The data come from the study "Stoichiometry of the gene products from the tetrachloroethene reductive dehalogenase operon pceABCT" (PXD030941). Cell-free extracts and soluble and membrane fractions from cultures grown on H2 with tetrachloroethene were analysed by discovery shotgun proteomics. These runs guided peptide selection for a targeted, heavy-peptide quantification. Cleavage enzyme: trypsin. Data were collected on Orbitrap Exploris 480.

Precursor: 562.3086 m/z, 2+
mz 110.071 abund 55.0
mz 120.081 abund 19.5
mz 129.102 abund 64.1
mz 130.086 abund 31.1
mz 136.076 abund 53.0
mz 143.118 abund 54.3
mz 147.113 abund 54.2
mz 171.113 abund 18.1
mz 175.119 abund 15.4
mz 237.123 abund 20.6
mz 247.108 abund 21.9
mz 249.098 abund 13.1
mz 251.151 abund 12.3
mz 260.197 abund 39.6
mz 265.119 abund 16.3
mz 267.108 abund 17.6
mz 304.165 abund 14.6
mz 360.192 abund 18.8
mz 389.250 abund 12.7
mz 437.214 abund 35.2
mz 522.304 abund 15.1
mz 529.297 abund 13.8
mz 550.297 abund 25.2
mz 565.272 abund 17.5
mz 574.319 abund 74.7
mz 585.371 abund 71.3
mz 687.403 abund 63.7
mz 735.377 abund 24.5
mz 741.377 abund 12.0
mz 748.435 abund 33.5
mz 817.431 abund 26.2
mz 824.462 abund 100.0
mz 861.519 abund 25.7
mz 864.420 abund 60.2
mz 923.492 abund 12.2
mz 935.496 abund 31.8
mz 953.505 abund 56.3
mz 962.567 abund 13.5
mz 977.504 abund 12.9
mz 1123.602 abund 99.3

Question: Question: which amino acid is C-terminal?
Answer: K, that is, lysine.

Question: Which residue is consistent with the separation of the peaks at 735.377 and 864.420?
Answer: A gap of 129.043 fits glutamate (E), residue mass 129.043.

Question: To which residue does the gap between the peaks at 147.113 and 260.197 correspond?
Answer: Between the peaks lies a gap of 113.084, matching leucine or isoleucine (L/I), for which the residue mass is 113.084.

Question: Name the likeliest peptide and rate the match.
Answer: GIEHIGQELK
Certainty: firm, 99%

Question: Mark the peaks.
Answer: Imm-H at 110.071; y1-H2O at 129.102; y1-NH3 at 130.086; a2 at 143.118; y1 at 147.113; b2 at 171.113; int. EH-H2O at 249.098; int. HI at 251.151; y2 at 260.197; int. EH at 267.108; b6++ at 304.165; b4 at 437.214; a5 at 522.304; b5 at 550.297; y5 at 574.319; y6 at 687.403; b7 at 735.377; y7 at 824.462; b8 at 864.420; y8-H2O at 935.496; y8 at 953.505; b9 at 977.504

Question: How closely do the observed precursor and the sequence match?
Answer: Since the calculated m/z is 562.3089, the error works out to -0.6 ppm.

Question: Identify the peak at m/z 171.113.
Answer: Peak m/z 171.113 -> b2: the first 2 residues (GI), charge 1+.

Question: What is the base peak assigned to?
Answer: What appears at m/z 824.462 is y7, namely the last 7 residues (HIGQELK), charge 1+.